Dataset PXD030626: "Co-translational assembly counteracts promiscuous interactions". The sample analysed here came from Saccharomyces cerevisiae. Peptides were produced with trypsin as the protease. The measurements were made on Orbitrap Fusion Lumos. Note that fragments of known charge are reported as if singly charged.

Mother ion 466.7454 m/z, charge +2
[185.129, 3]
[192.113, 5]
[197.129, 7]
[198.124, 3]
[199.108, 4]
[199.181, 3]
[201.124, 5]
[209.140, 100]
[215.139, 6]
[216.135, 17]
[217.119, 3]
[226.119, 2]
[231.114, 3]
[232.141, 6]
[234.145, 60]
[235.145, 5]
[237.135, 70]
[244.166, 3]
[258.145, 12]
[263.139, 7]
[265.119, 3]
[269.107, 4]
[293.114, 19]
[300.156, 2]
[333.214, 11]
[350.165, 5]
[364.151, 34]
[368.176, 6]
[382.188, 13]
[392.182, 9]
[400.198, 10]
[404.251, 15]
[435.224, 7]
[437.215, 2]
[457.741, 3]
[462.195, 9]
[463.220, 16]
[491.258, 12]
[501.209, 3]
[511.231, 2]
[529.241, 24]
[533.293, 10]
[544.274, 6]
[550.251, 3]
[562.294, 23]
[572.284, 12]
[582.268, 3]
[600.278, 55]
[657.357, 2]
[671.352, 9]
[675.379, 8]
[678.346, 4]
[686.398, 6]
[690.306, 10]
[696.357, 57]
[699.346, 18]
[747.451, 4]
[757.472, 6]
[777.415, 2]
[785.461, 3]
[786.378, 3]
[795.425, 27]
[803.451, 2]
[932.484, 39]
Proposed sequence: HVYEAVSK
Chance of being right: 0.99
Formula: C42H65N11O13
Explained intensity: 80%
Bond coverage: 7 of 7
Protein match: Acetyl-CoA carboxylase (ACC1, Q00955)
Position in protein: 1321-1328
Organism: Saccharomyces cerevisiae
Cleavage: one end was not made by the enzyme
Order not shown by the fragments: none
Fragment assignments:
  209.140 a2
  216.135 y2-H2O
  217.119 y2-NH3
  234.145 y2
  235.145 int. VY-CO
  237.135 b2
  258.145 y5-H2O++
  263.139 int. VY
  265.119 int. YE-CO
  293.114 int. YE
  300.156 int. EAV
  333.214 y3
  364.151 int. YEA
  382.188 b3-H2O
  392.182 int. VYE
  400.198 b3
  404.251 y4
  457.741 parent-H2O++
  463.220 int. VYEA
  511.231 b4-H2O
  529.241 b4
  533.293 y5
  572.284 a5
  582.268 b5-H2O
  600.278 b5
  671.352 a6
  678.346 y6-H2O
  696.357 y6
  699.346 b6
  777.415 y7-H2O
  786.378 b7
  795.425 y7
  932.484 parent